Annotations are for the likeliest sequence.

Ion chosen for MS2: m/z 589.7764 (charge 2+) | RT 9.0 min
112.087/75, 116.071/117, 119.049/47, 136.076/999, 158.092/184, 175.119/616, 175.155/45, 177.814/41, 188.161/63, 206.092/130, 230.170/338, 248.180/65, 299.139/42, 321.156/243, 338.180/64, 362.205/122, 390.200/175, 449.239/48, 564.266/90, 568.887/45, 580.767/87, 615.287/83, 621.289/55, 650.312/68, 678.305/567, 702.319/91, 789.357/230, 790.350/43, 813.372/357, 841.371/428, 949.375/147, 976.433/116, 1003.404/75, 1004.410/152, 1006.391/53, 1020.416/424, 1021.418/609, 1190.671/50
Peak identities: {"175.119": "y1", "338.180": "y2", "615.287": "y5", "702.319": "y6", "789.357": "y7", "390.200": "b1", "564.266": "b3", "621.289": "b4", "678.305": "b5", "841.371": "b6", "158.092": "y1-NH3", "321.156": "y2-NH3", "362.205": "a1", "449.239": "a2", "650.312": "a5", "813.372": "a6", "580.767": "precursor-H2O++", "112.087": "imm R-NH3", "136.076": "imm Y", "230.170": "cleaved tag"}
Call: [TMT6plex]-C[Carbamidomethyl]SSGGYYR
Posterior probability: 99%
Modifications: a TMT 6/10/11-plex tag on the N-terminus and carbamidomethylation on C1
Theoretical neutral mass: 1177.5389 Da
Error: -0.6 ppm
Intensity explained: 68%
Bond coverage: 7 of 7
Protein match: Methylthioribulose-1-phosphate dehydratase (APIP, Q5ZLP2)
Residues: 147-154
Species: Gallus gallus
Neutral mass: 1177.538 Da
Stretches of unproven order: none

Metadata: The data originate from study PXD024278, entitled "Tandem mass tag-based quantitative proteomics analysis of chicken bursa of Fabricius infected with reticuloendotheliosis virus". Biological source: Gallus gallus. Bursa ground in liquid nitrogen, TCA/acetone precipitation, SDS lysis, trypsin digestion, TMT labelling and pooling, high-pH reversed-phase fractionation into 6 fractions; nanoLC (EASY-nLC 1000) Q Exactive Plus DDA. The sample: strain: specific-pathogen-free chicken; material: bursa of Fabricius; fraction: 5. The digestion used trypsin. Instrument = Q Exactive Plus; fragmentation = HCD.